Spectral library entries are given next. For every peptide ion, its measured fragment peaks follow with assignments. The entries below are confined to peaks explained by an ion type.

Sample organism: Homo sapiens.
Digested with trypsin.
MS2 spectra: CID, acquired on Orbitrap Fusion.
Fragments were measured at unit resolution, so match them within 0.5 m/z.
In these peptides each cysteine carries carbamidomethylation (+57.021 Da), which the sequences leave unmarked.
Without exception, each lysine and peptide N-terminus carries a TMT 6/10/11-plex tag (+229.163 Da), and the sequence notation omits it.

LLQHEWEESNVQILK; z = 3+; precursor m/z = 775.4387
376.36	38	y1
377.34	5	y1 isotope
489.41	54	y2
490.45	8	y2 isotope
518.83	8	b6²⁺
583.35	18	b7²⁺
602.43	34	y3
603.41	8	y3 isotope
647.88	26	b8²⁺
682.54	16	b9-H2O²⁺
691.70	19	b9²⁺
712.44	17	y4-H2O
730.42	60	y4
731.53	18	y4 isotope
798.06	100	b11²⁺
829.44	21	y5
850.34	9	b5
862.04	85	b12²⁺
870.90	7	y12²⁺
918.77	41	b13²⁺
943.49	7	y6
975.44	13	b14²⁺
1165.57	5	b7
Confidence: 99%